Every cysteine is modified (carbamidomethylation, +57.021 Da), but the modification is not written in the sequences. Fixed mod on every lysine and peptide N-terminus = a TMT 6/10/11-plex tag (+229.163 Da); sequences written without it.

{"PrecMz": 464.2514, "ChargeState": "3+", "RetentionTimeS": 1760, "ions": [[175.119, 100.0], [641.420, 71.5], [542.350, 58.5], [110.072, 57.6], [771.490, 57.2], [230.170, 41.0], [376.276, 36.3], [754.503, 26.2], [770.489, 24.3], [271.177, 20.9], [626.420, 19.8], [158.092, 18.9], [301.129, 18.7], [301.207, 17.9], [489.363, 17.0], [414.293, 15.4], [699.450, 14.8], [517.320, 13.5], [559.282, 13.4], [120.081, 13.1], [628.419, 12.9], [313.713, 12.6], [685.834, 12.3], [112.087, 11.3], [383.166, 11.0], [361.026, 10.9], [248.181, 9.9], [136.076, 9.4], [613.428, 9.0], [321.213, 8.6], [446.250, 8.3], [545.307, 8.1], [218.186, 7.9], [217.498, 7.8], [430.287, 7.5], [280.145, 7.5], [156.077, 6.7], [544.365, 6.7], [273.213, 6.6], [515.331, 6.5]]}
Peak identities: 175.119 -> y1; 559.282 -> y5; 280.145 -> y5(2+); 430.287 -> b2; 517.320 -> b3; 158.092 -> y1-NH3; 112.087 -> immonium R-NH3; 230.170 -> intact tag
Rank 1: LSSLSDPASER
Conf.: 0.90
Other possibilities: none in contention
Molecular formula: C55[13C]4H100N15[15N]O22
Calculated monoisotopic mass: 1389.7303 Da
Explained intensity: 25%
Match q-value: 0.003
Measured neutral mass: 1389.732 Da
Order not fixed by the main ion series: L1-S2, L4-D6, P7-E10

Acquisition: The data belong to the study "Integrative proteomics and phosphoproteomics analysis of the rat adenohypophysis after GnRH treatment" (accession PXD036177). Origin (species): Rattus norvegicus. The protease here was trypsin. Acquisition details: instrument Q Exactive HF, fragmentation HCD.